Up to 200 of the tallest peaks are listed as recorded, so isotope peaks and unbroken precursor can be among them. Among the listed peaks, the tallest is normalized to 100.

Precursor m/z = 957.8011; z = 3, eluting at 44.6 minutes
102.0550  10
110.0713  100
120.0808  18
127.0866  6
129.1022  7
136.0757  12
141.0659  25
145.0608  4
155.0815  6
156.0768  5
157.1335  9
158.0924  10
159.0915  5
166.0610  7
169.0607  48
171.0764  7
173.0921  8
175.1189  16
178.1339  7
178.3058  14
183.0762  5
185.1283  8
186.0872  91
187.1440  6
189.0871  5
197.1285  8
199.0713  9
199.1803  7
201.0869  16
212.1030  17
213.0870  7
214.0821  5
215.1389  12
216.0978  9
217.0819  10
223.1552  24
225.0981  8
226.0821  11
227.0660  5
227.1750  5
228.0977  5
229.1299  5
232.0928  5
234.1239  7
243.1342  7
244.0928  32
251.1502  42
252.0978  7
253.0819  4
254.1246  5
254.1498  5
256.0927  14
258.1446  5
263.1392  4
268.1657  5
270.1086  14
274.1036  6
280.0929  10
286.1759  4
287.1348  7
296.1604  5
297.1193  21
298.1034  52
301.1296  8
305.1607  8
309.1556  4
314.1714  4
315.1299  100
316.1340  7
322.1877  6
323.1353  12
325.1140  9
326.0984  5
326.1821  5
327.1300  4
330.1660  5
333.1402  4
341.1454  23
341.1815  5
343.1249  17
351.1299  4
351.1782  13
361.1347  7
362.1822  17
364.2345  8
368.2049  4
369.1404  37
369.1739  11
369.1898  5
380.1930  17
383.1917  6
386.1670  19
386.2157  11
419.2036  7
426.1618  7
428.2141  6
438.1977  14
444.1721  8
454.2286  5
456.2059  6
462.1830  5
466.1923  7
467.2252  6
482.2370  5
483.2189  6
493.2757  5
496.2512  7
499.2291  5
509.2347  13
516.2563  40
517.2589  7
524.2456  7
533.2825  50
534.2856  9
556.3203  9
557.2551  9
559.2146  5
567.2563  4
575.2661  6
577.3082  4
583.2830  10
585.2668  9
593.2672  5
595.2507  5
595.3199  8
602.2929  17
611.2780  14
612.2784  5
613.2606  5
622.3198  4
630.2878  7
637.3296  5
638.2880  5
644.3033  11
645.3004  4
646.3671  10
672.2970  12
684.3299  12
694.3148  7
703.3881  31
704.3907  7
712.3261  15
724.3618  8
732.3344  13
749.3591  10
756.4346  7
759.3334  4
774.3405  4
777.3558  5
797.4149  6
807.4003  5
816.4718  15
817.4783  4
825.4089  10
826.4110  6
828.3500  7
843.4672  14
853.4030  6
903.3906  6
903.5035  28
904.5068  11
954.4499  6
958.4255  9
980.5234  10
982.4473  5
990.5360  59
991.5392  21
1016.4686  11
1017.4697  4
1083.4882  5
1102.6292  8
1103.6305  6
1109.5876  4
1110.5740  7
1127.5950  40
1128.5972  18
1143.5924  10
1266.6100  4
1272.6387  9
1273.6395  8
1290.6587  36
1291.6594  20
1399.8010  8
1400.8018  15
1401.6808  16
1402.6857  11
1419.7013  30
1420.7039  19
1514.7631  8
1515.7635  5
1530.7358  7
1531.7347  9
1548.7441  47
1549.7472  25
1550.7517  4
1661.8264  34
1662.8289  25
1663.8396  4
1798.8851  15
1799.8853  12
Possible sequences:
  ANEALTSGSELHLEEYHSSLGLPNRF - 0.99
PTMs: none
Molecular formula: C125H191N35O43
Theoretical neutral mass: 2870.3835 Da
Matched intensity: 67%
Neutral mass: 2870.381 Da
Fragment matches: b3 315.1299, immonium H 110.0713, b2 186.0872, y9 990.5360, b3-NH3 298.1034, y4 533.2825, b2-NH3 169.0607, y13 1548.7441, LH internal 251.1502, y10 1127.5950, y4-NH3 516.2563, b4-NH3 369.1404, y11 1290.6587, y14 1661.8264, NE internal 244.0928, y6 703.3881, y12 1419.7013, y8 903.5035, y13 13C 1549.7472, y14 13C 1662.8289, LH-CO internal 223.1552, y9 13C 991.5392, b3-H2O 297.1193, y11 13C 1291.6594, y12 13C 1420.7039, b4 386.1670, immonium F 120.0808, y10 13C 1128.5972, ELH-H2O internal 362.1822, PN internal 212.1030, ELH internal 380.1930, y12-H2O 1401.6808, EA internal 201.0869, y7 816.4718, y15 1798.8851, GSE-H2O internal 256.0927, HLEE internal 509.2347, immonium Y 136.0757, LT internal 215.1389, y15 13C 1799.8853, y8 13C 904.5068, NE-H2O internal 226.0821, y12-H2O 13C 1402.6857, y5 646.3671, a2 158.0924, immonium E 102.0550, SE internal 217.0819, y4 13C 534.2856, AL-CO internal 157.1335, SE-H2O internal 199.0713, NE-CO internal 216.0978, y13-H2O 13C 1531.7347, y11-H2O 1272.6387, LT-H2O internal 197.1285, AL internal 185.1283, LHL internal 364.2345, YH internal 301.1296, y11-H2O 13C 1273.6395, EA-CO internal 173.0921, y2-NH3 305.1607, HS internal 225.0981, y3-NH3 419.2036, a3 287.1348, y10-NH3 1110.5740, y4-NH3 13C 517.2589, SGSE internal 361.1347, y6 13C 704.3907, b3 13C 316.1340, EL internal 243.1342, y13-H2O 1530.7358, TS-H2O internal 171.0764, SELH internal 467.2252, y2 322.1877, GSE internal 274.1036, NEAL internal 428.2141, LT-CO internal 187.1440, EAL-H2O internal 296.1604, EEYH internal 559.2146, EA-H2O internal 183.0762, SGS internal 232.0928, GLP internal 268.1657, SGS-H2O internal 214.0821, TS internal 189.0871, SEL internal 330.1660, ELHL internal 493.2757, SLG internal 258.1446, TSGS internal 333.1402, b24-H2O²⁺ 1266.6100, PNR internal 368.2049, EAL internal 314.1714, y14 13C2 1663.8396, ALT internal 286.1759, y10-H2O 1109.5876, SG internal 145.0608, y13 13C2 1550.7517, y7 13C 817.4783

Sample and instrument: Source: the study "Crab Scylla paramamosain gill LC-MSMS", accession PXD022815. The sample analysed here came from Scylla paramamosain. Protease for the digest: trypsin. Instrument used: Orbitrap Fusion Lumos. Fragmentation used: HCD.